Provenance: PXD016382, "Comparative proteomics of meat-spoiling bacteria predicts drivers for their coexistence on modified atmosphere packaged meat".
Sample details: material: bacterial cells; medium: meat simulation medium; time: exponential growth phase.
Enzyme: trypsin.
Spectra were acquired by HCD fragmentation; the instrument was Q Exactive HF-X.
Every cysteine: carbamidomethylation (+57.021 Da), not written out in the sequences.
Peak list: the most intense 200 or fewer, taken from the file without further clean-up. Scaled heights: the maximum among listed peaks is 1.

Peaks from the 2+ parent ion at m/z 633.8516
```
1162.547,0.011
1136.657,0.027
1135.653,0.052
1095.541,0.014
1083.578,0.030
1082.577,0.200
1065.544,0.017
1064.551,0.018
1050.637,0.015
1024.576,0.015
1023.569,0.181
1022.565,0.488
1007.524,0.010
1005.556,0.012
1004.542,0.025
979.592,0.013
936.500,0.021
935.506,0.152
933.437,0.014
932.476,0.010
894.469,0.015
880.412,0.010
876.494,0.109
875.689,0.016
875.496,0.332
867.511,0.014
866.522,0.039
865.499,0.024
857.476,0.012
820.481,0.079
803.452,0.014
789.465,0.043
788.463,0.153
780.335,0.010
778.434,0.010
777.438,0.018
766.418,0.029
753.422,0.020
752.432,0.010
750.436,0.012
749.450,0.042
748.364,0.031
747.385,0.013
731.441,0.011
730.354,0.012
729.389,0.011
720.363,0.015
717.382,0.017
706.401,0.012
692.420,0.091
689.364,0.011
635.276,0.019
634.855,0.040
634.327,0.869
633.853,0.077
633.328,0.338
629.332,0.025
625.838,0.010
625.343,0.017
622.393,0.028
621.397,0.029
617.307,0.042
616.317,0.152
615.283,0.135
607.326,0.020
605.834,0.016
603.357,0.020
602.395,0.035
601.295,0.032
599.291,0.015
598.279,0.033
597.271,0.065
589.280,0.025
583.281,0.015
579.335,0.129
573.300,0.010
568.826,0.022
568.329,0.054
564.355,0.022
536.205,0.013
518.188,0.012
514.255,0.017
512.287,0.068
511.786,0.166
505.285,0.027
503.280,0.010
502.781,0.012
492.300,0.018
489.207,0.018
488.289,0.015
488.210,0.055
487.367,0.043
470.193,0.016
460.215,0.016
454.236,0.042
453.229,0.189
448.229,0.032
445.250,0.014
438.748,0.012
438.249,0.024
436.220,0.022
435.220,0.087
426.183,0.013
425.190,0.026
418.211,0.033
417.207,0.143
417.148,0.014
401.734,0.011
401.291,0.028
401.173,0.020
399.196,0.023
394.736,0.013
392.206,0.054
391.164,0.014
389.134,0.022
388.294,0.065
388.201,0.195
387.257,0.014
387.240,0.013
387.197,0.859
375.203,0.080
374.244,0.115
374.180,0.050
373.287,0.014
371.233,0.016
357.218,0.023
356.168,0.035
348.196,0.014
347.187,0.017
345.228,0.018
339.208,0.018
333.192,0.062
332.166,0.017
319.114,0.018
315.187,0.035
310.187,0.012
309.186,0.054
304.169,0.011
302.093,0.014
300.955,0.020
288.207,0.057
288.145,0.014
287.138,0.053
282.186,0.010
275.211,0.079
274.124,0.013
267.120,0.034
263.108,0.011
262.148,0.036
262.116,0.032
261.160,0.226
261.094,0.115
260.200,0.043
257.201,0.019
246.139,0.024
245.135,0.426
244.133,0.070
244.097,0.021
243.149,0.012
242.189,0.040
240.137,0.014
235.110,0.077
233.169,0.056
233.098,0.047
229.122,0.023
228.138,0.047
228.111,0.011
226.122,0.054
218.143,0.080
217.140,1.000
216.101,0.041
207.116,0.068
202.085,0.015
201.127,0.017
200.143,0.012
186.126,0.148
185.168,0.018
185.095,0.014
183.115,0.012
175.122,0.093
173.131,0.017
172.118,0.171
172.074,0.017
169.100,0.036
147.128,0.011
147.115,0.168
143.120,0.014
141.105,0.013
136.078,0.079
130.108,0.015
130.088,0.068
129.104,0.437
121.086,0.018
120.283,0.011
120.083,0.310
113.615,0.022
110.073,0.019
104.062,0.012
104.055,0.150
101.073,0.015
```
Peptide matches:
* MLFSGEDVLKK, 0.99
Mods: none
Chemical formula: C57H95N13O17S
Monoisotopic mass: 1265.6690 Da
Matched intensity: 39%
Backbone bonds with an ion: 10 of 10
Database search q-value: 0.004
Source protein: ABC-F family ATPase (CKN69_04110, A0A2R7ZUQ6)
Position in protein: 427-437
Taxon: Carnobacterium divergens
Interpreted peaks:
  147.115 y1
  275.211 y2
  388.294 y3
  487.367 y4
  602.395 y5
  731.441 y6
  788.463 y7
  394.736 y7(2+)
  875.496 y8
  438.249 y8(2+)
  1022.565 y9
  511.786 y9(2+)
  1135.653 y10
  568.329 y10(2+)
  245.135 b2
  392.206 b3
  780.335 b7
  129.104 y1-H2O
  130.088 y1-NH3
  257.201 y2-H2O
  357.218 y6-H2O(2+)
  502.781 y9-H2O(2+)
  217.140 a2
  625.343 prec-NH3(2+)
  633.853 prec(2+)
  348.196 internal LFS
  389.134 internal SGED
  401.173 internal GEDV
  104.055 M immonium
  120.083 F immonium
  121.086 F immonium iso1
  130.108 y1-H2O iso1
  218.143 a2 iso1
  246.139 b2 iso1
  438.748 y8(2+) iso1
  503.280 y9-H2O(2+) iso1
  512.287 y9(2+) iso1
  568.826 y10(2+) iso1
  789.465 y7 iso1
  876.494 y8 iso1
  1023.569 y9 iso1
  1024.576 y9 iso2
  1136.657 y10 iso1
Apparently also in the isolation window: GKFDQISFAVR, 2+, precursor 634.36. Ions: y1 175.122, b2 186.126, y3 345.228, b4 448.229, y4 492.300, y5 579.335, y6 692.420, y7 820.481, y8 935.506, y9 1082.577